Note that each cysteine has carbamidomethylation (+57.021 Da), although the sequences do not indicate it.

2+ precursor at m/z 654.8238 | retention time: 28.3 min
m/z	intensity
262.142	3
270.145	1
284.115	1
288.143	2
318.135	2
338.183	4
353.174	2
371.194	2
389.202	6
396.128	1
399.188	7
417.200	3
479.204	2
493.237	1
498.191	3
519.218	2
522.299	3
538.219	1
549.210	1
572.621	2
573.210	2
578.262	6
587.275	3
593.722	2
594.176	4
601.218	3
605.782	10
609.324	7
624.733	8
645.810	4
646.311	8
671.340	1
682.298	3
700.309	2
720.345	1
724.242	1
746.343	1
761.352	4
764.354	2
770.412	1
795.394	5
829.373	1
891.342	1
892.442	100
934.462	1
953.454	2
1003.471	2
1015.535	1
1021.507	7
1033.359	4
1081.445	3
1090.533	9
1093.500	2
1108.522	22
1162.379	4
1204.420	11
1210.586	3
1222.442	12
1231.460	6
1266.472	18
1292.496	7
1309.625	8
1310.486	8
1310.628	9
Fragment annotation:
* 892.442 = y8+
* 1108.522 = y10+
* 646.311 = parent-NH3++
* 399.188 = b4-H2O+
* 1021.507 = y9+
* 609.324 = y5+
* 389.202 = y7-H2O++
* 795.394 = y7+
* 645.810 = parent-H2O++
* 417.200 = b4+
* 682.298 = b7-H2O+
* 262.142 = y2+
* 522.299 = y4+
* 1003.471 = y9-H2O+
* 700.309 = b7+
* 270.145 = b3-H2O+
* 720.345 = y6-H2O+
Sequence: VTSEPGESFLDK
Assignment confidence: 0.99
Mods: none
Molecular formula: C57H89N13O22
Theoretical neutral mass: 1307.6245 Da
Source protein: Potassium-transporting ATPase ATP-binding subunit (kdpB, A0A1M5U5V9)
Position in protein: 190-201
Species: Flavobacterium johnsoniae

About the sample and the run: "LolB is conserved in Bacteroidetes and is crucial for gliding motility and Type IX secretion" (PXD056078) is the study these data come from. The origin of the sample is Flavobacterium johnsoniae. Protease: trypsin. Instrument | timsTOF Pro.